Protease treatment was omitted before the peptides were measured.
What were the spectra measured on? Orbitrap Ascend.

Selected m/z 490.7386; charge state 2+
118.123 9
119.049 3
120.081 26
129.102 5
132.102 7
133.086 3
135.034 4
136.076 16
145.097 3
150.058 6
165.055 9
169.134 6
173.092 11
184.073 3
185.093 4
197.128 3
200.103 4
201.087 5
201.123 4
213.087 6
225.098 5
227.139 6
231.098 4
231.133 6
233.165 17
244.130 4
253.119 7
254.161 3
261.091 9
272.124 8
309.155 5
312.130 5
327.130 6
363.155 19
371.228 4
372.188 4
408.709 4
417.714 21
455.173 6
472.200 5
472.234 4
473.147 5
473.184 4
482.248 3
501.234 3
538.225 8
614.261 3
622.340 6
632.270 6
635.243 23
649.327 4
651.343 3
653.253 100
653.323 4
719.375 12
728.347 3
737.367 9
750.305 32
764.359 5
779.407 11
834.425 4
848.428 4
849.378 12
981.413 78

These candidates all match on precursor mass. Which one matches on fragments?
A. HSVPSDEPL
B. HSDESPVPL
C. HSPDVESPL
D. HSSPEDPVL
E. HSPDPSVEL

D, peptide HSSPEDPVL. Match counts for b and y ions: 3 for A, 5 for B, 3 for C, 8 for D and 3 for E.

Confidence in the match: 99%
Fragment annotation: b6 = 653.253, b7 = 750.305, b6-H2O = 635.243, b8 = 849.378, b5 = 538.225, SSP internal = 272.124, y1 = 132.102, b6++ = 327.130, b3 = 312.130, b2 = 225.098